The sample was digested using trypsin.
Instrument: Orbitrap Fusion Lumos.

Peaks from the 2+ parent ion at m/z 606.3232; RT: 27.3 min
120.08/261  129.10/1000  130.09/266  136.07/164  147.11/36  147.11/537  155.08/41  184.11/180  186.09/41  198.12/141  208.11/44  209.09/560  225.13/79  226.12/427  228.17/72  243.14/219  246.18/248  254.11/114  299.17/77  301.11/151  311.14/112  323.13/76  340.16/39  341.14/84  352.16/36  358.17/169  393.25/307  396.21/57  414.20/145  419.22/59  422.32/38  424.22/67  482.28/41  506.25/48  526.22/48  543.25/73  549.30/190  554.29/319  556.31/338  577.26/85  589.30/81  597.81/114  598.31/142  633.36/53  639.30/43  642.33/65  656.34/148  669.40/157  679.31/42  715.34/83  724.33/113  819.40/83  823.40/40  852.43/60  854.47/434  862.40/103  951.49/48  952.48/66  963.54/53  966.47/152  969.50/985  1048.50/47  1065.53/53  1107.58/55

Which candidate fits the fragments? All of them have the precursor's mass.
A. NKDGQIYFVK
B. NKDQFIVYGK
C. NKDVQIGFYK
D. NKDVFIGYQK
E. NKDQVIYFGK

A
b and y ions with a match: 15 for A, 7 for B, 7 for C, 7 for D and 7 for E.

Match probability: 99%
Annotation: imm F at 120.08; y1-H2O at 129.10; y1-NH3 at 130.09; imm Y at 136.07; y1 at 147.11; internal GQ at 186.09; b2-H2O at 225.13; b2-NH3 at 226.12; y2-H2O at 228.17; b2 at 243.14; y2 at 246.18; internal GQI at 299.17; internal DGQ at 301.11; internal YF at 311.14; b3-H2O at 340.16; b3-NH3 at 341.14; b3 at 358.17; y3 at 393.25; internal DGQI at 414.20; y7-NH3^2 at 419.22; internal IYF at 424.22; b5-NH3 at 526.22; b5 at 543.25; y9^2 at 549.30; y4 at 556.31; p-NH3^2 at 597.81; p-NH3^2 M+1 at 598.31; b6-NH3 at 639.30; b6 at 656.34; y5 at 669.40; b7 at 819.40; y7 at 854.47; y8-H2O at 951.49; y8-NH3 at 952.48; b8 at 966.47; y8 at 969.50; b9-NH3 at 1048.50; b9 at 1065.53